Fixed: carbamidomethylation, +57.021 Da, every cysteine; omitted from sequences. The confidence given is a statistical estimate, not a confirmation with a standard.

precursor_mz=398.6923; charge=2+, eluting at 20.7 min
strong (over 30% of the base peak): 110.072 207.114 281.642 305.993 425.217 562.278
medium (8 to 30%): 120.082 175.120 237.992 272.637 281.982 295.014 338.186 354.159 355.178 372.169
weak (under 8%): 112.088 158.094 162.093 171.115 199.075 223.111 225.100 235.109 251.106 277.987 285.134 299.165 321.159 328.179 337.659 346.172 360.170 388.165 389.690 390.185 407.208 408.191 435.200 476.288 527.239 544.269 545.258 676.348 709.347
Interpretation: SFHSYR
Match probability: 99%
Calculated monoisotopic mass: 795.3664 Da
Precursor neutral mass: 795.370 Da
Peak assignments: y1 (175.120); y2 (338.186); y3 (425.217); y4 (562.278); y4^2 (281.642); y5 (709.347); y5^2 (355.178); b2 (235.109); b3 (372.169); y1-17 (158.094); y2-17 (321.159); y3-18 (407.208); y3-17 (408.191); y4-18 (544.269); y4-18^2 (272.637); y5-18^2 (346.172); b3-18 (354.159); a2 (207.114); p-18^2 (389.690); int(SY-28) (223.111); int(HS) (225.100); int(SY) (251.106); int(FH) (285.134); int(HSY) (388.165); imm H (110.072); imm R-17 (112.088); imm F (120.082)

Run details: The origin of the sample is Homo sapiens. Dissociation method: HCD.